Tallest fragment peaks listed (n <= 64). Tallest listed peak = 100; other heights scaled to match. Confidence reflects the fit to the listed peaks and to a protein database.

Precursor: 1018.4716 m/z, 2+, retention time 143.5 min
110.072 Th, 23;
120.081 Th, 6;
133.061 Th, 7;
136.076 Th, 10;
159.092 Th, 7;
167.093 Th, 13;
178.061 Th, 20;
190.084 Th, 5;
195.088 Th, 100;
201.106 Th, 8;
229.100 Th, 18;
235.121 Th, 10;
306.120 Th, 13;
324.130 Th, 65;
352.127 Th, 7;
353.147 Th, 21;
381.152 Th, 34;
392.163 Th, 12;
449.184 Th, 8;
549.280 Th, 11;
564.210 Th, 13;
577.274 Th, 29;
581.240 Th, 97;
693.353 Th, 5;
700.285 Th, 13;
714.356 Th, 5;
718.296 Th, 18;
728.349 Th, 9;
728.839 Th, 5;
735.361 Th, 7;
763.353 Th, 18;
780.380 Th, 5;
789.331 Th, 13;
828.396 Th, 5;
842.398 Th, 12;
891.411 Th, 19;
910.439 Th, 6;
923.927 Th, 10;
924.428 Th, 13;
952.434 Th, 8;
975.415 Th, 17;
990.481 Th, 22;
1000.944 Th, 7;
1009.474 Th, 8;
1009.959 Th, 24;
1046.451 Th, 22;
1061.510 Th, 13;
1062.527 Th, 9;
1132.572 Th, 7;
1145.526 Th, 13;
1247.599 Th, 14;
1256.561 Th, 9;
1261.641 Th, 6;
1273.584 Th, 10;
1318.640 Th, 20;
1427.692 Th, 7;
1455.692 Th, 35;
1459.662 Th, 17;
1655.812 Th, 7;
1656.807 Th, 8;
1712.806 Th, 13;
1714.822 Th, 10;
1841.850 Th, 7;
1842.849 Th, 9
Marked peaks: 133.06 -> y1 +N, 190.08 -> y2 +G, 353.15 -> y3 +Y, 581.24 -> y5 +PM, 718.30 -> y6 +H, 789.33 -> y7 +A, 975.42 -> y8 +W, 1046.45 -> y9 +A, 1145.53 -> y10 +V, 1273.58 -> y11 +Q, 1459.66 -> y12 +W, 828.40 -> y14^2 +PV, 1712.81 -> y15 +G, 1841.85 -> y16 +E, 195.09 -> b2 +GH, 324.13 -> b3 +E, 381.15 -> b4 +G, 577.27 -> b6 +PV, 763.35 -> b7 +W, 891.41 -> b8 +Q, 990.48 -> b9 +V, 1061.51 -> b10 +A, 1247.60 -> b11 +W, 1318.64 -> b12 +A, 1455.69 -> b13 +H, 728.35 -> b13^2, 842.40 -> b15^2 +PM, 923.93 -> b16^2 +Y, 952.43 -> b17^2 +G, 564.21 -> y5-17, 1256.56 -> y11-17, 306.12 -> b3-18, 167.09 -> a2, 549.28 -> a6, 735.36 -> a7, 1427.69 -> a13, 1009.47 -> prec-18^2, 1009.96 -> prec-17^2, 201.11 -> internal PM-28, 229.10 -> internal PM, 235.12 -> internal HP, 392.16 -> internal PMY, 449.18 -> internal PMYG, 110.07 -> immonium H, 136.08 -> immonium Y, 159.09 -> immonium W, 924.43 -> b16^2 iso1, 1842.85 -> y16 iso1
Leading candidate: GHEGPVWQVAWAHPMYGN
Match confidence: 99%
PTMs: none
Monoisotopic mass: 2034.9159 Da
Share of listed intensity explained: 88%
Bond coverage: 14 of 17

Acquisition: The sample is from Homo sapiens. Sample details: material: prostate tissue (FFPE radical prostatectomy); extract: whole cell protein extract, SAX fractionated; method: Super-SILAC spike-in reference, Q Exactive. Peptide fragmentation: HCD.